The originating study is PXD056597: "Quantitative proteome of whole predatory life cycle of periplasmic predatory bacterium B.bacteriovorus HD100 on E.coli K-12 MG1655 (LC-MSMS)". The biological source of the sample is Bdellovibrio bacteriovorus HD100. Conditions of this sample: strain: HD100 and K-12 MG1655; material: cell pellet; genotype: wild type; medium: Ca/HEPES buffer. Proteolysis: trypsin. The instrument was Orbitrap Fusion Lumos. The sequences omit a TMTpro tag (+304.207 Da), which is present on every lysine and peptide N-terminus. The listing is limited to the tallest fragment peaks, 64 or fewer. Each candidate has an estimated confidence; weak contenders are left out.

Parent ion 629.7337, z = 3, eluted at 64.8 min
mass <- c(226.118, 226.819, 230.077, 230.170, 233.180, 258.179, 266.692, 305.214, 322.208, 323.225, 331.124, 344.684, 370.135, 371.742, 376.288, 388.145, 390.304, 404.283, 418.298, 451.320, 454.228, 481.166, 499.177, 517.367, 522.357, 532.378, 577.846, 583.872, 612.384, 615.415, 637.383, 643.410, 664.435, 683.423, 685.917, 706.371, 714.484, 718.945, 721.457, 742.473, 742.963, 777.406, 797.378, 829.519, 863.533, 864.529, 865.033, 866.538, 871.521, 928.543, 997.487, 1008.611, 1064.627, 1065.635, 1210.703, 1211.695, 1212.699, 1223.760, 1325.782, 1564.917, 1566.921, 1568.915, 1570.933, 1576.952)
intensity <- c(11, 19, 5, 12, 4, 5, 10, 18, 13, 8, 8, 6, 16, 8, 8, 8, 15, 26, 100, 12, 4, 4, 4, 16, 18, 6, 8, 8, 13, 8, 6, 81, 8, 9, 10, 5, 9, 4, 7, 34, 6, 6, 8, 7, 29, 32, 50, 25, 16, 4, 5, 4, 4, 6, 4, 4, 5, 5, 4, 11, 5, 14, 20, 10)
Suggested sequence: VIFGPKDAK
Reliability: confident
Chemical formula: C70[13C]21H150N14[15N]6O21
Mass error: -1.0 ppm
Organism: Bdellovibrio bacteriovorus
Neutral mass: 1886.179 Da
Order not fixed by the main ion series: P5-K6
What each peak is: y1 at 451.32 | y2 at 522.36 | y3 at 637.38 | y5^2 at 583.87 | y6 at 1223.76 | y6^2 at 612.38 | y7^2 at 685.92 | b1 at 404.28 | b2 at 517.37 | b3 at 664.44 | b4 at 721.46 | b7^2 at 683.42 | b8^2 at 718.95 | a1 at 376.29 | cleaved tag at 305.21